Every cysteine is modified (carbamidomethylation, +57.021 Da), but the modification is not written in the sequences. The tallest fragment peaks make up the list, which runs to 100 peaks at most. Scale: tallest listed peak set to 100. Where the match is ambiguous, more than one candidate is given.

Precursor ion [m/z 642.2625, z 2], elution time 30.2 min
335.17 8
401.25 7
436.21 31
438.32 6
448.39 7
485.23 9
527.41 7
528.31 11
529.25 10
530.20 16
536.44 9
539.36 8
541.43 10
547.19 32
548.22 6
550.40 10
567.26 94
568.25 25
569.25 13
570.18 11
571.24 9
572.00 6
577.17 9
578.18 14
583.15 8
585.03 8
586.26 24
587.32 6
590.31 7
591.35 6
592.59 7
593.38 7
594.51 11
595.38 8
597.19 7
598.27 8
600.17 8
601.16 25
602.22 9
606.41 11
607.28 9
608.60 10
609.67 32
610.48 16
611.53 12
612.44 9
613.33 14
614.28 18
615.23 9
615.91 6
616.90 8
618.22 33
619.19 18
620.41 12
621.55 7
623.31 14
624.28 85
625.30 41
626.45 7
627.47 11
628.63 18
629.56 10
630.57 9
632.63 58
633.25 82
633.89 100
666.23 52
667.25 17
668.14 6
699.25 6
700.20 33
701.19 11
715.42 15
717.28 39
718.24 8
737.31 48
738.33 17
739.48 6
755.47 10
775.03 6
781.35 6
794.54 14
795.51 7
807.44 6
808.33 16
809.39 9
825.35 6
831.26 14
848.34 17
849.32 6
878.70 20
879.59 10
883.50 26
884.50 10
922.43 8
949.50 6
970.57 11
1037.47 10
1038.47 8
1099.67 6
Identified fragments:
335.17  y(2)
436.21  y(3)
567.26  y(4)
666.23  y(5)
737.31  y(6)
808.33  y(7)
922.43  y(8)
1037.47  y(9)
547.19  b(5)
618.22  b(6)
717.28  b(7)
848.34  b(8)
949.50  b(9)
530.20  b(5)-NH3
600.17  b(6)-H2O
601.16  b(6)-NH3
699.25  b(7)-H2O
831.26  b(8)-NH3
633.25  p-H2O^2
548.22  b(5) M+1
568.25  y(4) M+1
602.22  b(6)-NH3 M+1
667.25  y(5) M+1
718.24  b(7) M+1
738.33  y(6) M+1
809.39  y(7) M+1
849.32  b(8) M+1
1038.47  y(9) M+1
Call: DMDNAAVMTCR - 0.99
Mods: only the fixed ones
Elemental formula: C48H82N16O19S3
Calculated monoisotopic mass: 1282.5104 Da
Precursor mass error: +0.0 ppm
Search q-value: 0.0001
Neutral mass: 1282.510 Da
Residues the ladder does not order: D1-M2, C10-R11

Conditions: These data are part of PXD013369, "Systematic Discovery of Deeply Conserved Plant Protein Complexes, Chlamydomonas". The biological source of the sample is Chlamydomonas reinhardtii. Recorded for this sample: run type: fraction series; material: whole cells; fraction: 50. Digestion: trypsin. Ion dissociation was performed by CID. Fragments were measured at unit resolution, so match them within 0.5 m/z.